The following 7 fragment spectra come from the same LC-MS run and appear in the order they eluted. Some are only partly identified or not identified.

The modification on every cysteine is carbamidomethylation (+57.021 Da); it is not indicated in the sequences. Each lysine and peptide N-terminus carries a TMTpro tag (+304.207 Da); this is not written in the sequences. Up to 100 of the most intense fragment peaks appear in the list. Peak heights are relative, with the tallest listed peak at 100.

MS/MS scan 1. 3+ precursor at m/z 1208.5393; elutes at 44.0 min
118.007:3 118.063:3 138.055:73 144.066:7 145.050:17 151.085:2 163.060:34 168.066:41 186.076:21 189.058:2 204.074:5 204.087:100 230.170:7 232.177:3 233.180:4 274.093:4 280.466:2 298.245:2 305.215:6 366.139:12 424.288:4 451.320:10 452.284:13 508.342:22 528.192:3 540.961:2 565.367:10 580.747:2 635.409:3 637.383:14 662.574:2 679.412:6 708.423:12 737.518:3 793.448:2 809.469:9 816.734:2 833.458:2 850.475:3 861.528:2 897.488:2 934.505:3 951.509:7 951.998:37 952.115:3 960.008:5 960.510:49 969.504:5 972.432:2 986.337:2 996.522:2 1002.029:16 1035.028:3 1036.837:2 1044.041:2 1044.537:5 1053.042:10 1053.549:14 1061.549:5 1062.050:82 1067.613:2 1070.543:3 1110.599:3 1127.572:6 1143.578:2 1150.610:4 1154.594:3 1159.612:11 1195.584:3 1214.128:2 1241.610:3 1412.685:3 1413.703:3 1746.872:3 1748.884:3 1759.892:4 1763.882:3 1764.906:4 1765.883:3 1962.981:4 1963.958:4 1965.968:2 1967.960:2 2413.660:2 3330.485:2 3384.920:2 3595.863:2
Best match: FLNN(HexNAc2Hex8)GTCTAEGK at M+1
Match confidence: fairly confident
Annotation:
138.055: HexNAc fragment oxonium
144.066: HexNAc fragment oxonium
168.066: HexNAc-2H2O oxonium
186.076: HexNAc-H2O oxonium
204.087: HexNAc oxonium
305.215: tag ion
366.139: HexHexNAc oxonium
424.288: a1
451.320: y1
452.284: b1
508.342: y2
528.192: Hex2HexNAc oxonium
565.367: b2
637.383: y3
679.412: b3
708.423: y4
793.448: b4
809.469: y5
833.458: b5-17
850.475: b5
934.505: b6-17
951.509: b6
960.510: Y0^2
969.504: y6
1062.050: Y1^2
1070.543: y7
1127.572: y8
1195.584: b8-17
1241.610: y9
1412.685: b10

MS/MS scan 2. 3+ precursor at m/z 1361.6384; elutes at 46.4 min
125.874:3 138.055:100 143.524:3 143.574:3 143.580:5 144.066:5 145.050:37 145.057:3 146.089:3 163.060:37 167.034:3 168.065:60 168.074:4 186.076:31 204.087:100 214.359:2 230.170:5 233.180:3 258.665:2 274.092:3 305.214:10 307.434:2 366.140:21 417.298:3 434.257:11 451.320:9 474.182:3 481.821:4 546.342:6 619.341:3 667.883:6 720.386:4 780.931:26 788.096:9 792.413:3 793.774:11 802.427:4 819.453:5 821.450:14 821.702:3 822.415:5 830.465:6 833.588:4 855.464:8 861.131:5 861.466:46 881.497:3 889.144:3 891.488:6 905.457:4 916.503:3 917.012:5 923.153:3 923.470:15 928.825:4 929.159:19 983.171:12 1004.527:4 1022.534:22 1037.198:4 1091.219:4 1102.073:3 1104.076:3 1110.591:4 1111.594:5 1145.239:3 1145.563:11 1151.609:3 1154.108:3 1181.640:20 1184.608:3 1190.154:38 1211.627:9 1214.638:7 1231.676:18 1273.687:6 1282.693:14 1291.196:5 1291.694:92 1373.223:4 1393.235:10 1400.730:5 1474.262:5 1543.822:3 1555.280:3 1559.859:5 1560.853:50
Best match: EN(HexNAc2Hex8)ATVPENEEEIIRK at M+1
Match confidence: fairly confident
Annotation:
138.055: HexNAc fragment oxonium
144.066: HexNAc fragment oxonium
168.065: HexNAc-2H2O oxonium
186.076: HexNAc-H2O oxonium
204.087: HexNAc oxonium
305.214: tag ion
366.140: HexHexNAc oxonium
417.298: y4^2
434.257: b1
451.320: y1
481.821: y5^2
546.342: y6^2
619.341: b3
667.883: y8^2
720.386: b4
780.931: y10^2
793.774: Y0^3
802.427: b5-17
819.453: b5
830.465: y11^2
833.588: y4
861.466: Y1^3
916.503: b6
929.159: Y2^3
983.171: Y3^3
1037.198: Y4^3
1091.219: Y5^3
1190.154: Y0^2
1291.694: Y1^2
1393.235: Y2^2
1474.262: Y3^2
1543.822: y10-17
1555.280: Y4^2
1560.853: y10

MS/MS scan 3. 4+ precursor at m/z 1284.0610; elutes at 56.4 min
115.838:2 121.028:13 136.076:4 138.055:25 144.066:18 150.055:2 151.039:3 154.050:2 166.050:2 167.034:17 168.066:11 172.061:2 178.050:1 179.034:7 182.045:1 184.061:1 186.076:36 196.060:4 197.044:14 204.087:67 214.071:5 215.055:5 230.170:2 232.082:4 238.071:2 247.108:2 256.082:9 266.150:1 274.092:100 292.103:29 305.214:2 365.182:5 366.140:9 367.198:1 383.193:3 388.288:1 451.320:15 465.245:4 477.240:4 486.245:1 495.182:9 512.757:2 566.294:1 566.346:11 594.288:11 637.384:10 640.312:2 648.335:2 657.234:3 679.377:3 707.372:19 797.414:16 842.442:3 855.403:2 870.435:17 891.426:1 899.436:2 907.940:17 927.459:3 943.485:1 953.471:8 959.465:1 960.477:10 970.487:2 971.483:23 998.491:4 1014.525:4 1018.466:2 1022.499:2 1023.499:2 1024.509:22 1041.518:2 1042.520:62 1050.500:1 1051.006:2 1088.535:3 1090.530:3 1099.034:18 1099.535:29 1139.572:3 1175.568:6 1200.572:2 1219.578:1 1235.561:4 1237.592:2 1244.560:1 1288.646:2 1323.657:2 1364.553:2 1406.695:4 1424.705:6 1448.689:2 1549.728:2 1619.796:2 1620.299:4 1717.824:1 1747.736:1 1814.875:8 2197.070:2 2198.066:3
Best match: CELYTAPPSTPPATCLSQYCADK with O-linked sugar of composition HexNAc2Hex2NeuAc4 (+1894.646 Da) (unlocalised)
Match confidence: fairly confident
Annotation:
136.076: imm Y
138.055: HexNAc fragment oxonium
144.066: HexNAc fragment oxonium
168.066: HexNAc-2H2O oxonium
186.076: HexNAc-H2O oxonium
204.087: HexNAc oxonium
266.150: internal-APP
274.092: NeuAc-H2O oxonium
292.103: NeuAc oxonium
305.214: tag ion
366.140: HexHexNAc oxonium
367.198: internal-TAPP
383.193: internal-PPST
451.320: y1
465.245: b1
566.294: a2
566.346: y2
594.288: b2
637.384: y3
640.312: internal-PPATCL
657.234: HexHexNAcNeuAc oxonium
679.377: a3
707.372: b3
797.414: y4
842.442: a4
870.435: b4
907.940: y13^2
943.485: a5
953.471: b5-18
960.477: y5
971.483: b5
1014.525: a6
1024.509: b6-18
1042.520: b6
1050.500: y16^2
1051.006: y16^2 isotope
1088.535: y6
1090.530: y17-17^2
1099.034: y17^2
1099.535: y17^2 isotope
1139.572: b7
1175.568: y7
1288.646: y8
1323.657: b9
1406.695: b10-18
1424.705: b10
1448.689: y9
1549.728: y10
1619.796: Y0^2
1620.299: Y0^2 isotope
1717.824: y12
1814.875: y13
2197.070: y17
2198.066: y17 isotope

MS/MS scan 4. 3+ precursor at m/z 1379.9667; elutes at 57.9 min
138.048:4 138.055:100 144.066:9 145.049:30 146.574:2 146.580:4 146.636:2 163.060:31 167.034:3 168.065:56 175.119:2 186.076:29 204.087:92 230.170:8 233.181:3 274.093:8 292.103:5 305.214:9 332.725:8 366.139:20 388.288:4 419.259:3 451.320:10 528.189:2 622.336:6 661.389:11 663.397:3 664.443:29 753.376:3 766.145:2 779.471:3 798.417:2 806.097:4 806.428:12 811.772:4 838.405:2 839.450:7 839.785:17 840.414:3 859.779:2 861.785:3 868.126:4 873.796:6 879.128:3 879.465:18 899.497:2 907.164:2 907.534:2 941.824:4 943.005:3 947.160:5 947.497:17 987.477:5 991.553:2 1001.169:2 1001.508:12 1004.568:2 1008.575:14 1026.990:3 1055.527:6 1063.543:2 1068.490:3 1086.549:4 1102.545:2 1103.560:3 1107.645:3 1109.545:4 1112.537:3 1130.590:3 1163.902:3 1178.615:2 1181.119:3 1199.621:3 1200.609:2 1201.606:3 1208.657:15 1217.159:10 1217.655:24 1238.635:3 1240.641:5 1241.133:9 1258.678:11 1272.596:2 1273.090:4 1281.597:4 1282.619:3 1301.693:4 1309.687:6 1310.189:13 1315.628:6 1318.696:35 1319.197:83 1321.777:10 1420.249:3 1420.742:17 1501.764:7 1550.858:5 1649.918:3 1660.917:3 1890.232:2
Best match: NMSFVNDLTVTQDGRK with an N-glycan of about 1703 Da, composition not settled, taking the precursor as the M+2 isotope peak
Match confidence: fairly confident
Annotation:
138.055: HexNAc fragment oxonium
144.066: HexNAc fragment oxonium
168.065: HexNAc-2H2O oxonium
186.076: HexNAc-H2O oxonium
204.087: HexNAc oxonium
305.214: tag ion
332.725: y3^2
366.139: HexHexNAc oxonium
419.259: b1
451.320: y1
528.189: Hex2HexNAc oxonium
661.389: y9^2
664.443: y3
779.471: y4
811.772: Y0^3
879.465: Y1^3
907.534: y5
947.160: Y2^3
991.553: y6-17
1001.169: Y3^3
1008.575: y6
1107.645: y7
1112.537: b7
1217.159: Y0^2
1217.655: Y0^2 isotope
1318.696: Y1^2
1319.197: Y1^2 isotope
1321.777: y9
1420.249: Y2^2
1550.858: y11
1649.918: y12

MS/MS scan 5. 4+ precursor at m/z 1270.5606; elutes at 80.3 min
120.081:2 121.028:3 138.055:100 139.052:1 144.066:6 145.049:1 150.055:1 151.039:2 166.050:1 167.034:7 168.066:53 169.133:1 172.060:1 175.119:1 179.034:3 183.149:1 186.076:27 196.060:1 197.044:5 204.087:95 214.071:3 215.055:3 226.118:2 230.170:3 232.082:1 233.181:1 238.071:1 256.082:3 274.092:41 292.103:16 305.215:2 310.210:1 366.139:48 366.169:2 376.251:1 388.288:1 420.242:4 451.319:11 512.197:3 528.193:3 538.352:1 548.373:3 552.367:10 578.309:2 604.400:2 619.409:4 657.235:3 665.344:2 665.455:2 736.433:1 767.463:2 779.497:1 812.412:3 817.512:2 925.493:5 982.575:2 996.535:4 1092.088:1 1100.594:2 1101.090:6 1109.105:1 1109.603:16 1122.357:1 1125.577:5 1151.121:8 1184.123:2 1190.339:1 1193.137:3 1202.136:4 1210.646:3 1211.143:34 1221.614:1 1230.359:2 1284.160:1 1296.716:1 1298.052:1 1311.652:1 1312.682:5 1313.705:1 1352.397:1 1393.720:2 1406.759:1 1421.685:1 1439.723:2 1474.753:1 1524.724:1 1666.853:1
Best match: DASSFLAEWQNITK, glycosylated (about 2861 Da of glycan, composition uncertain)
Match confidence: fairly confident
Annotation:
120.081: imm F
138.055: HexNAc fragment oxonium
144.066: HexNAc fragment oxonium
168.066: HexNAc-2H2O oxonium
186.076: HexNAc-H2O oxonium
204.087: HexNAc oxonium
274.092: NeuAc-H2O oxonium
292.103: NeuAc oxonium
305.215: tag ion
366.139: HexHexNAc oxonium
420.242: b1
451.319: y1
528.193: Hex2HexNAc oxonium
552.367: y2
578.309: b3
657.235: HexHexNAcNeuAc oxonium
665.344: b4
665.455: y3
779.497: y4
812.412: b5
925.493: b6
996.535: b7
1109.603: Y0^2
1125.577: b8
1211.143: Y1^2
1311.652: b9
1312.682: Y2^2
1393.720: Y3^2
1421.685: b10-18
1439.723: b10
1474.753: Y4^2
1666.853: b12

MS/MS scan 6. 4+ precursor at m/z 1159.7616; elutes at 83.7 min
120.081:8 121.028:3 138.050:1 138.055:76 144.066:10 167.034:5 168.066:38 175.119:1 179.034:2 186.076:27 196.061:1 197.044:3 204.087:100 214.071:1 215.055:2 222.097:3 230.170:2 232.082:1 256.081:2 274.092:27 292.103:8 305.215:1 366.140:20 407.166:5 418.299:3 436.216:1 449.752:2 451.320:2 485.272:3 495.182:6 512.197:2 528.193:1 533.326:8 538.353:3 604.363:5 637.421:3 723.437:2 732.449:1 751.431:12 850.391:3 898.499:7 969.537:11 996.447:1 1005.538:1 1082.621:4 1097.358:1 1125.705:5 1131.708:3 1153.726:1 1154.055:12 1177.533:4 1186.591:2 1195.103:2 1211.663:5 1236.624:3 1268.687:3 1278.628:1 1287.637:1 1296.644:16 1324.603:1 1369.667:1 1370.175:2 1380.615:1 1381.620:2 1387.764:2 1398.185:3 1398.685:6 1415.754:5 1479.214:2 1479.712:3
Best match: LDAFFALEGFPTEPNSSSR plus an N-glycan near 2247 Da; its composition is open
Match confidence: fairly confident
Annotation:
120.081: imm F
138.055: HexNAc fragment oxonium
144.066: HexNAc fragment oxonium
168.066: HexNAc-2H2O oxonium
175.119: y1
186.076: HexNAc-H2O oxonium
204.087: HexNAc oxonium
274.092: NeuAc-H2O oxonium
292.103: NeuAc oxonium
305.215: tag ion
366.140: HexHexNAc oxonium
418.299: b1
436.216: y4
512.197: HexHexNAcFuc oxonium
528.193: Hex2HexNAc oxonium
533.326: b2
604.363: b3
723.437: a4
751.431: b4
898.499: b5
969.537: b6
1082.621: b7
1195.103: Y0^2
1211.663: b8
1268.687: b9
1296.644: Y1^2
1369.667: Y1+Fuc^2
1370.175: Y1+Fuc^2 isotope
1387.764: a10
1398.185: Y2^2
1398.685: Y2^2 isotope
1415.754: b10
1479.214: Y3^2
1479.712: Y3^2 isotope

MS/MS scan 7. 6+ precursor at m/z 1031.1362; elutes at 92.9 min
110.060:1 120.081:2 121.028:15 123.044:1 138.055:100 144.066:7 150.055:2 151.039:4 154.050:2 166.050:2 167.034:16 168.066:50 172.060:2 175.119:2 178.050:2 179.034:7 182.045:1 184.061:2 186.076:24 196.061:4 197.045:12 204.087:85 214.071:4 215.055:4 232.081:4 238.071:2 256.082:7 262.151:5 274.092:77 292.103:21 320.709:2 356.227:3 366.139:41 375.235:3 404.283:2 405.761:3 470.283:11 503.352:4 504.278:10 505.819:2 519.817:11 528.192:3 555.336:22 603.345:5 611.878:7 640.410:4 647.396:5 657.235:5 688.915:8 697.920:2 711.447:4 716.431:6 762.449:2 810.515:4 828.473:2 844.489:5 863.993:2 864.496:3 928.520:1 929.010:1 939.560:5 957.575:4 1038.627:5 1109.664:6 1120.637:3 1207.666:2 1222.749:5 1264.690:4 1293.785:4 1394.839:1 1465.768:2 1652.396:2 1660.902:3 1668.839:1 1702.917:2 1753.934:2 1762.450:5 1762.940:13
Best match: unidentified

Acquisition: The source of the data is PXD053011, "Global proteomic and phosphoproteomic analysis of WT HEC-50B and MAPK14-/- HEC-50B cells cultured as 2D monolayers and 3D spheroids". Organism: Homo sapiens. Recorded for this sample: strain: HEC-50B; material: cells; time: 12 days culture; extract: phosphopeptides (Fe-NTA enrichment); mixed conditions: wild type and MAPK14 knockout, 2D monolayer and 3D spheroid; fraction: 2. Digested with trypsin. Acquisition details: instrument Orbitrap Exploris 480, fragmentation HCD.